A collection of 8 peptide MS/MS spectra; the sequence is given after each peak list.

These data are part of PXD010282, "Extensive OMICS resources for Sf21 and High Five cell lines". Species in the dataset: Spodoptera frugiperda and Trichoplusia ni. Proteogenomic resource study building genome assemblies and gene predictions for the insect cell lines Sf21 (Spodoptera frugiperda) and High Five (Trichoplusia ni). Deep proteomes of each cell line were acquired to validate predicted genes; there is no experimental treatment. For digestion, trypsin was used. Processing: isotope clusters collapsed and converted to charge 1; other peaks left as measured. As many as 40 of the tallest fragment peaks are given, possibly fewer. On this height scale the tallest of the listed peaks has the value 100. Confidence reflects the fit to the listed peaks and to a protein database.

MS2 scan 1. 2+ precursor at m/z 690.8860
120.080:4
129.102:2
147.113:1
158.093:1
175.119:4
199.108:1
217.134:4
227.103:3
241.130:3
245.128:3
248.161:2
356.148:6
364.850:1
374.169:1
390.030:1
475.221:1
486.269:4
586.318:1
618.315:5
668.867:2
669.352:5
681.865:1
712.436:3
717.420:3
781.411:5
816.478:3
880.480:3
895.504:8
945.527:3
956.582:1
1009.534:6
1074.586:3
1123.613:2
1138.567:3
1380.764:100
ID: TRLDLLPFYSR (confidence 0.90)
Explained peaks: {"120.080": "F immonium", "158.093": "y1-NH3", "175.119": "y1", "241.130": "b2-NH3", "486.269": "b4", "712.436": "b6", "895.504": "y7", "1123.613": "y9", "1380.764": "precursor"}

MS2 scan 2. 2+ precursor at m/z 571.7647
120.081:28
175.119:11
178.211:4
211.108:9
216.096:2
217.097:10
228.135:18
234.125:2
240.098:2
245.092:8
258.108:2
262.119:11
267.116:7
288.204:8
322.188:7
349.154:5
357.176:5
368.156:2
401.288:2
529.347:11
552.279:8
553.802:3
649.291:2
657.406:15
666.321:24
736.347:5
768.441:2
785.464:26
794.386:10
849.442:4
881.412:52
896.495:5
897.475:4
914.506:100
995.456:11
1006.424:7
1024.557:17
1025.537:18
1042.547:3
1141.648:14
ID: FNSQNTEFR (confidence 0.99)
Explained peaks: {"120.081": "F immonium", "175.119": "y1", "234.125": "a2", "245.092": "b2-NH3", "262.119": "b2", "322.188": "y2", "349.154": "b3", "552.279": "y4", "649.291": "y5-NH3", "666.321": "y5", "794.386": "y6", "881.412": "y7", "995.456": "y8"}

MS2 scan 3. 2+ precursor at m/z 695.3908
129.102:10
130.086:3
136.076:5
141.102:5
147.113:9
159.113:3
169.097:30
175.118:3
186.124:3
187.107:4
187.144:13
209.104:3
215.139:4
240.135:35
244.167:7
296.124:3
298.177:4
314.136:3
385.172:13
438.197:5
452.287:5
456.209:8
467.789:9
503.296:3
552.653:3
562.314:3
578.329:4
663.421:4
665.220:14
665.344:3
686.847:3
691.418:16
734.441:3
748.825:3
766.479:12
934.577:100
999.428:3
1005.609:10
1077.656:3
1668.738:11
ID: DTPAAPAAPALGLPK (confidence 0.90)
Explained peaks: {"129.102": "y1-H2O", "130.086": "y1-NH3", "141.102": "int PA-CO", "147.113": "y1", "169.097": "int PA", "240.135": "int PAA", "244.167": "y2", "296.124": "b3-H2O", "314.136": "b3", "385.172": "b4", "438.197": "b5-H2O", "452.287": "int PALGL", "456.209": "b5", "467.789": "y10++", "766.479": "y8", "934.577": "y10", "1005.609": "y11"}

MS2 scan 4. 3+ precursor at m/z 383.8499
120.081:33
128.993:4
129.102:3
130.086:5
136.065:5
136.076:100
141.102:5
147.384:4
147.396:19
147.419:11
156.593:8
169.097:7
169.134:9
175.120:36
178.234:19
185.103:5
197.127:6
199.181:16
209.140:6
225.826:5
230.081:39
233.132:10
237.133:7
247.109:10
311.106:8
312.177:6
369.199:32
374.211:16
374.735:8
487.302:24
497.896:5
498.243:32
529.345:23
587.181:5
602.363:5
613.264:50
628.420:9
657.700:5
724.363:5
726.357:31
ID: YM[+15.9949]IIDEGHR (confidence 0.99)
Explained peaks: {"136.076": "Y immonium", "156.593": "y2++", "175.120": "y1", "185.103": "y3++", "247.109": "b2-CH4SO", "311.106": "b2", "312.177": "y2", "369.199": "y3", "374.211": "int M[+15.9949]II", "498.243": "y4", "613.264": "y5", "726.357": "y6"}

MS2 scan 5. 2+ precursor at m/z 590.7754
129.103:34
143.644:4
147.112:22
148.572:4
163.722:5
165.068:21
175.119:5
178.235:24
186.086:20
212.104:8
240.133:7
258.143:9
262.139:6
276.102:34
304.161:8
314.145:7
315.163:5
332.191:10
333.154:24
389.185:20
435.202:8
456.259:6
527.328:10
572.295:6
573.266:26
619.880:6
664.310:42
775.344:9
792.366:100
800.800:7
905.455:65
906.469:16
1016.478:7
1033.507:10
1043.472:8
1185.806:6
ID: M[+15.9949]QIQTQMER (confidence 0.99)
Explained peaks: {"175.119": "y1", "212.104": "b2-CH4SO", "276.102": "b2", "304.161": "y2", "389.185": "b3", "435.202": "y3", "664.310": "y5", "775.344": "y6-NH3", "792.366": "y6", "905.455": "y7", "1016.478": "y8-NH3", "1033.507": "y8"}

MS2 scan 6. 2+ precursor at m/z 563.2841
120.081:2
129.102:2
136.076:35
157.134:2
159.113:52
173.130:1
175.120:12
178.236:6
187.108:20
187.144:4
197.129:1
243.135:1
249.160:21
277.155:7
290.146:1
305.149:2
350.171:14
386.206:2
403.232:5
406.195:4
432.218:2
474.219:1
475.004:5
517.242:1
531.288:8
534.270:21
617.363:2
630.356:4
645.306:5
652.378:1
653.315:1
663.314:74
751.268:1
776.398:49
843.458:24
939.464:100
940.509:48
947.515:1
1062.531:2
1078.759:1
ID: SVYIEMLDR (confidence 0.99)
Explained peaks: {"136.076": "Y immonium", "159.113": "a2", "175.120": "y1", "187.108": "b2", "243.135": "int IE", "249.160": "int YI-CO", "277.155": "int YI", "290.146": "y2", "350.171": "b3", "386.206": "y3-NH3", "403.232": "y3", "406.195": "int YIE", "517.242": "y4-NH3", "534.270": "y4", "645.306": "y5-H2O", "663.314": "y5", "776.398": "y6", "939.464": "y7"}

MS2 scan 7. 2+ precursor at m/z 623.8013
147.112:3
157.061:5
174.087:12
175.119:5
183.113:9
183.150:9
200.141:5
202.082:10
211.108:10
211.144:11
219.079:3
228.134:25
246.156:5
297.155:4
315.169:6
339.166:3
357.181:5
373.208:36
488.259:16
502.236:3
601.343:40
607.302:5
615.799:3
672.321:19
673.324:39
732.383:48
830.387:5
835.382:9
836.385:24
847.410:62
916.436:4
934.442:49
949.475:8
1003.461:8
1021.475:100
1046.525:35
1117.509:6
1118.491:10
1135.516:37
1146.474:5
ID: NSPLYPSDPEK (confidence 0.85)
Explained peaks: {"147.112": "y1", "174.087": "a2", "202.082": "b2", "373.208": "y3", "672.321": "y6", "835.382": "y7"}

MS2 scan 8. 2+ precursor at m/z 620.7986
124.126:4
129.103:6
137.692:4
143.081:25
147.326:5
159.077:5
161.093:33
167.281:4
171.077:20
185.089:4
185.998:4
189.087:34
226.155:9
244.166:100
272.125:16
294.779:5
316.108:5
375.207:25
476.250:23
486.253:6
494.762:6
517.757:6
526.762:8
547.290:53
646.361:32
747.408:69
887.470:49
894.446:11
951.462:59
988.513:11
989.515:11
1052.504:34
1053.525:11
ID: TSTGM[+15.9949]TVATMPK (confidence 0.99)
Explained peaks: {"129.103": "y1-H2O", "159.077": "int TG", "161.093": "a2", "171.077": "b2-H2O", "189.087": "b2", "226.155": "y2-H2O", "244.166": "y2", "272.125": "b3-H2O", "375.207": "y3", "476.250": "y4", "494.762": "y10-CH4SO++", "517.757": "y10-H2O++", "526.762": "y10++", "547.290": "y5", "646.361": "y6", "747.408": "y7", "887.470": "y9-CH4SO", "894.446": "y8", "951.462": "y9", "988.513": "y10-CH4SO", "989.515": "y10-CH4SO M+1", "1052.504": "y10"}